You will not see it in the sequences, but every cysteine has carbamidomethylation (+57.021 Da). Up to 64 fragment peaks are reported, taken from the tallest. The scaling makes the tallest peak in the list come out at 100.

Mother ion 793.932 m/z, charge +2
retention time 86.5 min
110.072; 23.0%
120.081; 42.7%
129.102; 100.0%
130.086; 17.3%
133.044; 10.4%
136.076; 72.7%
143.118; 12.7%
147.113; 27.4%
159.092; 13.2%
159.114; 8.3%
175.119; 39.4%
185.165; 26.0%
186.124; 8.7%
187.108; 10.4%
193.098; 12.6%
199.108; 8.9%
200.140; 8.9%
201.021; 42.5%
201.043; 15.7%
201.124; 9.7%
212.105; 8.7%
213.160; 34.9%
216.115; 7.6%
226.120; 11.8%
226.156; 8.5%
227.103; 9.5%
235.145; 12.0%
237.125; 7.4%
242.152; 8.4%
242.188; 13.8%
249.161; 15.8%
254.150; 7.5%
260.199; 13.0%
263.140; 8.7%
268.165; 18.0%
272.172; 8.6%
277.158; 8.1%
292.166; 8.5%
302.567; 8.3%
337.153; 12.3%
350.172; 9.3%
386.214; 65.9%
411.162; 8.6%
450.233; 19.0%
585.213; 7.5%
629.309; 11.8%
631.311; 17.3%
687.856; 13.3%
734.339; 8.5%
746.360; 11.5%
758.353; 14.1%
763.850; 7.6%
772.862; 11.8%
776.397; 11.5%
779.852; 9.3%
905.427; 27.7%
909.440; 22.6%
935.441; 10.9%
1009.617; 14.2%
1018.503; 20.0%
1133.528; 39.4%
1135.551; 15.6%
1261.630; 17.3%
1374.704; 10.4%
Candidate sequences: {"LVIKDLFEQDPNR": "firm"}
Mods: none
Elemental formula: C71H115N19O22
Share of listed intensity explained: 33%
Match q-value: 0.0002
From protein: Glucose-6-phosphate isomerase (GEV33_007964, A0A8J6HI63)
Organism: Tenebrio molitor
Ions assigned:
  120.081 F immonium
  175.119 y1
  185.165 a2
  213.160 b2
  386.214 y3
  629.309 y5
  631.311 y10^2
  687.856 y11^2
  758.353 y6
  905.427 y7
  1018.503 y8
  1133.528 y9
  1261.630 y10
  1374.704 y11

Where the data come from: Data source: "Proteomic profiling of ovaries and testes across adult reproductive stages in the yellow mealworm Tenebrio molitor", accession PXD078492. Sample origin: Tenebrio molitor. Sample details: material: ovary; time: 1 days post-eclosion. Proteins were proteolysed with trypsin. Mass spectrometer Q Exactive HF, fragmentation HCD.